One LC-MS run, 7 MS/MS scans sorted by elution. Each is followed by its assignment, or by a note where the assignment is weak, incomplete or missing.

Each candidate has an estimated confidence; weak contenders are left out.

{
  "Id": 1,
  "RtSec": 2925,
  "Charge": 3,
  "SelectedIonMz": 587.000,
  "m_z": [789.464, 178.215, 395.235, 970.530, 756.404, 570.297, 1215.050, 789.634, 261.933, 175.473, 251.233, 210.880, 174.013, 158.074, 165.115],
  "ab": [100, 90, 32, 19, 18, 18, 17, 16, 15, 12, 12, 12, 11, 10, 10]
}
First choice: K[GG]KQEQLTPGVVYVR [about even, 40%]; or KK[GG]QEQLTPGVVYVR [less likely, 15%]; or other [about even, 45%]
Neutral mass: 1757.978 Da
Assignments (best match):
| m/z | ion |
|---|---|
| 395.235 | y7^2 |
| 756.404 | b5 |
| 789.464 | y7 |
| 970.530 | b7 |

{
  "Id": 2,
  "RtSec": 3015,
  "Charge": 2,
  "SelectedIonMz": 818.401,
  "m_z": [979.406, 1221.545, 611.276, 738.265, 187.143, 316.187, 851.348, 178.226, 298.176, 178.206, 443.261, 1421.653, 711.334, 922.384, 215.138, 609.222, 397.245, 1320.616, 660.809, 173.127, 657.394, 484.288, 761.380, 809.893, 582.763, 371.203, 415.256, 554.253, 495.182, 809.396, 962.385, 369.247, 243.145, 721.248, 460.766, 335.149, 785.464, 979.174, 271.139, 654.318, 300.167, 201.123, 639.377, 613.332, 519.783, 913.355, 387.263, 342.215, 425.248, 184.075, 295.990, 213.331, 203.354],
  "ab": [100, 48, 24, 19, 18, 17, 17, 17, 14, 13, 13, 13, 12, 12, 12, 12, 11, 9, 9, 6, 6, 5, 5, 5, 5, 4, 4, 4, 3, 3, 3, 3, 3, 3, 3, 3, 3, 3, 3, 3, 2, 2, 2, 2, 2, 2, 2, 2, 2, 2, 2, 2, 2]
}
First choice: TITVK[GG]GAIENC[Carbamidomethyl]C[Carbamidomethyl]R [almost certain, 99%]
Bonds covered: 10 of 12; Protein match: Insulin-like growth factor 2 mRNA-binding protein 1 (IGF2BP1, Q9NZI8); Position in protein: 326-338; Protein's organism: Homo sapiens; Neutral mass: 1634.787 Da; Order not fixed by the main ion series: T1-I2, C12-R13
Assignments:
| m/z | ion |
|---|---|
| 173.127 | internal TV-CO |
| 187.143 | a2 |
| 201.123 | internal TV |
| 215.138 | b2 |
| 298.176 | b3-H2O |
| 300.167 | internal K[GG]G |
| 316.187 | b3 |
| 335.149 | y2 |
| 342.215 | internal VK[GG] |
| 371.203 | internal K[GG]GA |
| 397.245 | b4-H2O |
| 415.256 | b4 |
| 425.248 | internal TVK[GG]-H2O |
| 443.261 | internal TVK[GG] |
| 484.288 | internal K[GG]GAI |
| 495.182 | y3 |
| 609.222 | y4 |
| 611.276 | y9^2 |
| 639.377 | b5-H2O |
| 657.394 | b5 |
| 660.809 | y10^2 |
| 711.334 | y11^2 |
| 738.265 | y5 |
| 809.396 | precursor-H2O^2 |
| 809.893 | precursor-NH3^2 |
| 851.348 | y6 |
| 922.384 | y7 |
| 962.385 | y8-NH3 |
| 979.406 | y8 |
| 1221.545 | y9 |
| 1320.616 | y10 |
| 1421.653 | y11 |

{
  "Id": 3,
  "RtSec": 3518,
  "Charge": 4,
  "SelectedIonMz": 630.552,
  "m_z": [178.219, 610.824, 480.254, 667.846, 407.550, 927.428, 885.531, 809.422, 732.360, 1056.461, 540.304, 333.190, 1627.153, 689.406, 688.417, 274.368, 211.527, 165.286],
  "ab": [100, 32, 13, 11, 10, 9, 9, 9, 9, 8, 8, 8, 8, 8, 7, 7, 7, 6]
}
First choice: TPLLDEEEEENPDKASK[GG]FGTR [more likely than not, 80%]; or TPLLDEEEEENPDK[GG]ASKFGTR [less likely, 5%]
Protein match: Plasma membrane calcium-transporting ATPase 4 (ATP2B4, P23634); Position in protein: 1181-1201; Protein's organism: Homo sapiens; Neutral mass: 2518.179 Da
Assignments (best match):
| m/z | ion |
|---|---|
| 333.190 | y3 |
| 407.550 | y10^3 |
| 480.254 | y4 |
| 540.304 | b5 |
| 610.824 | y10^2 |
| 667.846 | y11^2 |
| 732.360 | y12^2 |
| 809.422 | y6 |
| 927.428 | b8 |
| 1056.461 | b9 |

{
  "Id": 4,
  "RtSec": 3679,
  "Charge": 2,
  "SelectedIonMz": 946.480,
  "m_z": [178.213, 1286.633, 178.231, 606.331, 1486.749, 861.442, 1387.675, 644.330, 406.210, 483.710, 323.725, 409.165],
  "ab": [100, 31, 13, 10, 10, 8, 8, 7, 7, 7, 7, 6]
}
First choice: YK[GG]VTPPAVTGSPEFER [about even, 60%]; or other [about even, 40%]
Neutral mass: 1890.945 Da
Assignments:
| m/z | ion |
|---|---|
| 406.210 | b2 |
| 606.331 | b4 |
| 1286.633 | y12 |
| 1387.675 | y13 |
| 1486.749 | y14 |

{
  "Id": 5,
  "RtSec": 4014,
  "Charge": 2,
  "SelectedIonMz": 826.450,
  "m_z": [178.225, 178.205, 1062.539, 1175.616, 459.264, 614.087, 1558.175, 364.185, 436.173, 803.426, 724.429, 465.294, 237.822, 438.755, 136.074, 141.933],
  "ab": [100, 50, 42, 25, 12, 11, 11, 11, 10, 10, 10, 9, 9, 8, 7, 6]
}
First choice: LYSILGTTLK[GG]DEGK [highly likely, 85%]; or LYSILGTTLKDEGK[GG] [less likely, 5%]
Bonds covered: 4 of 13; Protein match: WD repeat-containing protein 1 (WDR1, O75083); Position in protein: 471-484; Protein's organism: Homo sapiens; Neutral mass: 1650.885 Da; Order not fixed by the main ion series: L1-S3, G6-T8, L9-K14
Assignments (best match):
| m/z | ion |
|---|---|
| 136.074 | immonium Y |
| 364.185 | b3 |
| 459.264 | b4-H2O |
| 803.426 | y6 |
| 1062.539 | y9 |
| 1175.616 | y10 |

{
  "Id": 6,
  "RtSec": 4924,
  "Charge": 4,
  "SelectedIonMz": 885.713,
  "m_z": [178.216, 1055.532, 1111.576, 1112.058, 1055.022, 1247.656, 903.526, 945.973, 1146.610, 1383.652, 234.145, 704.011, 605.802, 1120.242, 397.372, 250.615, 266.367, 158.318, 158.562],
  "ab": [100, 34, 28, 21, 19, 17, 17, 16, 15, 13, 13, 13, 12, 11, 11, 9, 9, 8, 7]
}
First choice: VANDNAPEHALRPGFLSTFALATDQGSK[GG]LGLSK [about even, 60%]; or other [about even, 40%]
Neutral mass: 3538.823 Da
Assignments:
| m/z | ion |
|---|---|
| 234.145 | y2 |
| 903.526 | y8 |
| 945.973 | b18^2 |
| 1055.022 | b20^2 |
| 1055.532 | b20^2+i |
| 1111.576 | b21^2 |
| 1146.610 | y10 |
| 1247.656 | y11 |

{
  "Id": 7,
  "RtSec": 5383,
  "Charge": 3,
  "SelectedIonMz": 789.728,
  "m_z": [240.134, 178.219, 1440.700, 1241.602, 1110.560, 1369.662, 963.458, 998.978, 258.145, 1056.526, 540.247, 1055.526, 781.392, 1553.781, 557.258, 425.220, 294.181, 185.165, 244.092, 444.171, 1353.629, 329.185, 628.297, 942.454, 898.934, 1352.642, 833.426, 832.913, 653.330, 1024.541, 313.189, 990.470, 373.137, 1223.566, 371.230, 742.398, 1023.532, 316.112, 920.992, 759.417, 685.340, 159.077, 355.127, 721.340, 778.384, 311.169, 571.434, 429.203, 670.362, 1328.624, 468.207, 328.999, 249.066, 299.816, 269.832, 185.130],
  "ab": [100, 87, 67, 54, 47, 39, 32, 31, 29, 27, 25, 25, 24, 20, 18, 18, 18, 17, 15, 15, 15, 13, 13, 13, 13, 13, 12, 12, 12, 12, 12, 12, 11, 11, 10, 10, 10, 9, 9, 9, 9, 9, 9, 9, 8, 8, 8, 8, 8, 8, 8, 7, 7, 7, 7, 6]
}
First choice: GTVLAEDQLAQMSK[GG]QLDMFK [almost certain, 99%]
Bonds covered: 16 of 19; Protein match: Vacuolar-sorting protein SNF8 (SNF8, Q96H20); Position in protein: 25-44; Protein's organism: Homo sapiens; Neutral mass: 2366.162 Da; Order not fixed by the main ion series: G1-T2, D7-Q8, F19-K20
Assignments:
| m/z | ion |
|---|---|
| 159.077 | b2 |
| 185.130 | internal LA |
| 240.134 | b3-H2O |
| 244.092 | internal DQ |
| 258.145 | b3 |
| 294.181 | y2 |
| 313.189 | internal QLA |
| 316.112 | internal AED |
| 355.127 | internal EDQ-H2O |
| 371.230 | b4 |
| 373.137 | internal EDQ |
| 425.220 | y3 |
| 444.171 | internal AEDQ |
| 540.247 | y4 |
| 653.330 | y5 |
| 685.340 | y10^2 |
| 781.392 | y6 |
| 832.913 | y13-NH3^2 |
| 898.934 | y14^2 |
| 963.458 | y15^2 |
| 990.470 | y16-NH3^2 |
| 998.978 | y16^2 |
| 1023.532 | y7 |
| 1024.541 | y7+i |
| 1055.526 | y17^2 |
| 1110.560 | y8 |
| 1241.602 | y9 |
| 1352.642 | y10-NH3 |
| 1369.662 | y10 |
| 1440.700 | y11 |
| 1553.781 | y12 |

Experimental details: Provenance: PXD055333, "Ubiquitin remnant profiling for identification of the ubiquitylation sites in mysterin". Sample organism: Homo sapiens. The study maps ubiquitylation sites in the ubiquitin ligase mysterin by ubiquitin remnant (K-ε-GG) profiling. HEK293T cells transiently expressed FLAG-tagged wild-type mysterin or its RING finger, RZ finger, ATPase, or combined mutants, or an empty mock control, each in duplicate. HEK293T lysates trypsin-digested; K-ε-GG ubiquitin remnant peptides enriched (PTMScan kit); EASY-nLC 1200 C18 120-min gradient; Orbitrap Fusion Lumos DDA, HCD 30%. Conditions of this sample: strain: HEK293T; material: cells; genotype: mysterin wild type overexpression; extract: K-ε-GG ubiquitin remnant peptide enrichment. The digesting enzyme was trypsin. Fragmentation: HCD; instrument: Orbitrap Fusion Lumos.